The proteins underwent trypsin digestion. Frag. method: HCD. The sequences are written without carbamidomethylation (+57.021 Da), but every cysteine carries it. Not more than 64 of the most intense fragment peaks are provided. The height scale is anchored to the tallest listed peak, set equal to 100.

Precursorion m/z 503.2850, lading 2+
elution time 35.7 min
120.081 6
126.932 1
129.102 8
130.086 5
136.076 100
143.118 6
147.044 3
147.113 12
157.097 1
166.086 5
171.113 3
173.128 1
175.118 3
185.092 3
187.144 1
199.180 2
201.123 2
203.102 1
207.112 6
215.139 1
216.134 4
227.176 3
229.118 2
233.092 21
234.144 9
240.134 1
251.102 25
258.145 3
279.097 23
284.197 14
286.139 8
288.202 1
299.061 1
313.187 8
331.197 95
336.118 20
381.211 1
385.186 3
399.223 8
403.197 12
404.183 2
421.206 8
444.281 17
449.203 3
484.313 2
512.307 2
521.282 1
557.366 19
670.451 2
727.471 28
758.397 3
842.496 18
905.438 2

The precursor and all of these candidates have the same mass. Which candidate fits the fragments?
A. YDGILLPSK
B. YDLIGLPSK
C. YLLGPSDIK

A

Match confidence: confident
Peak assignments: imm Y at 136.076, y3 at 331.197, y7 at 727.471, a2 at 251.102, b2 at 279.097, b3 at 336.118, y5 at 557.366, y8 at 842.496, y4 at 444.281, internal-GIL at 284.197, y1 at 147.113, y2 at 234.144, y1-H2O at 129.102, internal-DGIL at 399.223, internal-DGI at 286.139, a4 at 421.206, y3-H2O at 313.187, internal-GI-CO at 143.118, y1-NH3 at 130.086, y2-H2O at 216.134, internal-GI at 171.113, internal-IL at 227.176, internal-PS at 185.092, b4 at 449.203, internal-IL-CO at 199.180, y6 at 670.451, internal-PS-CO at 157.097